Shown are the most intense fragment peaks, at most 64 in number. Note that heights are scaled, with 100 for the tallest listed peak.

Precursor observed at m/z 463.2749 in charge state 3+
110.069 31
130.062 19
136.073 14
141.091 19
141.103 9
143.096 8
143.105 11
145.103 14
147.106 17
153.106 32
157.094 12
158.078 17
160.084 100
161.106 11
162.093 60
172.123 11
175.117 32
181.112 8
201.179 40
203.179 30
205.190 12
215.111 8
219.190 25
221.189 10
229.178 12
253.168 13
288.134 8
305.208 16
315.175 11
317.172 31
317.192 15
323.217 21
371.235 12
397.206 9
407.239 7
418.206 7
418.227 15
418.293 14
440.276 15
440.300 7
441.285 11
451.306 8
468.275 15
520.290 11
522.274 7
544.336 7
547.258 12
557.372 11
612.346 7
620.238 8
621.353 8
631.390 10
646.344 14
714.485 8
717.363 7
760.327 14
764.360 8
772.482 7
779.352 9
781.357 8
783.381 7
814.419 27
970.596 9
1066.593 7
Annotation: 175.117: y1 +R | 418.227: y3 +WG | 547.258: y4 +E | 717.363: y6 +AV | 814.419: y7 +P | 418.293: b1 +(itraq8)-L | 970.596: b6 | 215.111: y2-17 | 557.372: b2-17 | 305.208: whole tag
Ranked matches:
* (itraq8)-LRPAVEWGR	strong
Molecular formula: C56[13C]7H102N19[15N]O15; Precursor mass error: -0.7 ppm; Matched intensity: 15%; Bond coverage: 6 of 8; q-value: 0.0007; From protein: Lysyl oxidase homolog 3 (Loxl3, Q9Z175); Protein positions: 172-180; Precursor neutral mass: 1386.803 Da; Order not fixed by the main ion series: A4-V5, W7-G8

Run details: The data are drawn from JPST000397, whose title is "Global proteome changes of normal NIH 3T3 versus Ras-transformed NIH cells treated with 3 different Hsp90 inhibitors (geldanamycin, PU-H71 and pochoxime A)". The sample was prepared from Mus musculus. Experimental condition: material: cultured fibroblast cells; time: 24 h treatment; medium: DMEM with 10% fetal bovine serum; mixed in run: normal NIH-3T3 and Ras-transformed NIH-3T3 cells treated with vehicle (DMSO), geldanamycin, PU-H71 or pochoxime A. Cleavage enzyme: trypsin. Spectra were acquired on TripleTOF 5600.